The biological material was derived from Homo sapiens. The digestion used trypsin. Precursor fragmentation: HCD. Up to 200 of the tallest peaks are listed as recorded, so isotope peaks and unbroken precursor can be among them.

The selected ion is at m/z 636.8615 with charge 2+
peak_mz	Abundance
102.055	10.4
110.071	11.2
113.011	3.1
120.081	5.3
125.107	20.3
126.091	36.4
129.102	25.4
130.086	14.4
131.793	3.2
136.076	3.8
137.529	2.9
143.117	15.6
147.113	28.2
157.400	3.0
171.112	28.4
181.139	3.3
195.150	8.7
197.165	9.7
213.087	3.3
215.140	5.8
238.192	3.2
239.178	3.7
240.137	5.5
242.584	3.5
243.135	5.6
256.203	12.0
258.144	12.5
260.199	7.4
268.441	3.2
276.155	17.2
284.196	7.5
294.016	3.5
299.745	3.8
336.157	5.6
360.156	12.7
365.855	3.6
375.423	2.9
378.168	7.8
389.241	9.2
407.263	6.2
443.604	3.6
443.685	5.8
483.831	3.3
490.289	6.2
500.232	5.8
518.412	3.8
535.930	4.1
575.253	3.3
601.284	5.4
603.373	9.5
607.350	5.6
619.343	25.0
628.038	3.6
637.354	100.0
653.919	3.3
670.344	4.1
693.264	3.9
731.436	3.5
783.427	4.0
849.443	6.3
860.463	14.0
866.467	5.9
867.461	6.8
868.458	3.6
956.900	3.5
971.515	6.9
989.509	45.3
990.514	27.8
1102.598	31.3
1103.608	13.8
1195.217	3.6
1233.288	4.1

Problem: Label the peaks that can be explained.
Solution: {"989.509": "y8", "1102.598": "y9", "171.112": "b1", "147.113": "y1", "990.514": "y8 13C", "129.102": "y1-H2O", "276.155": "y2", "143.117": "a1", "130.086": "y1-NH3", "860.463": "y7", "1103.608": "y9 13C", "258.144": "y2-H2O", "256.203": "a2", "102.055": "E immonium", "603.373": "y5", "389.241": "y3", "284.196": "b2", "971.515": "y8-H2O", "867.461": "b7-NH3", "490.289": "y4", "866.467": "b7-H2O", "215.140": "LT internal", "500.232": "IEEQ internal", "243.135": "IE internal", "670.344": "b5", "783.427": "b6", "868.458": "b7-NH3 13C", "731.436": "y6"}

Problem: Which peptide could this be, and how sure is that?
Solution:
1) (ac)-KIEEQLTLEK - firm, 99%

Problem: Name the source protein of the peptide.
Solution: Leukocyte elastase inhibitor (SERPINB1, P30740), residues 245 to 254.

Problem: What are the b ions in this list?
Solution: b1, b2, b5 and b6.